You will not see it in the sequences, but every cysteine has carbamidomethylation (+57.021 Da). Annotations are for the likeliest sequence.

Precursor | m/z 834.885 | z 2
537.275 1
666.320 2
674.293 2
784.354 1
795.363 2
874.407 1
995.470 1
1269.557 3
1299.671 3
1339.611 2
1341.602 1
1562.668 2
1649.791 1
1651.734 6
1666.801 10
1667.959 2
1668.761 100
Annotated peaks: 537.275 [y4], 666.320 [y5 +E], 795.363 [y6 +E], 995.470 [y8 +SI], 1269.557 [y10 +NC], 674.293 [b5], 874.407 [b7 +SI], 1668.761 [precursor]
Leading candidate: K[hydroxyisobutyryl]NANCSIEESFQR
ID confidence: low
Not ruled out: none close
Observed mass: 1667.755 Da

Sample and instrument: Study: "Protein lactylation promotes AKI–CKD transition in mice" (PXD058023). The sample originates from Mus musculus. Conditions of this sample: material: kidney. For digestion, trypsin was used. The peptides were measured on timsTOF Pro. Processing: isotope clusters collapsed and converted to charge 1; other peaks left as measured.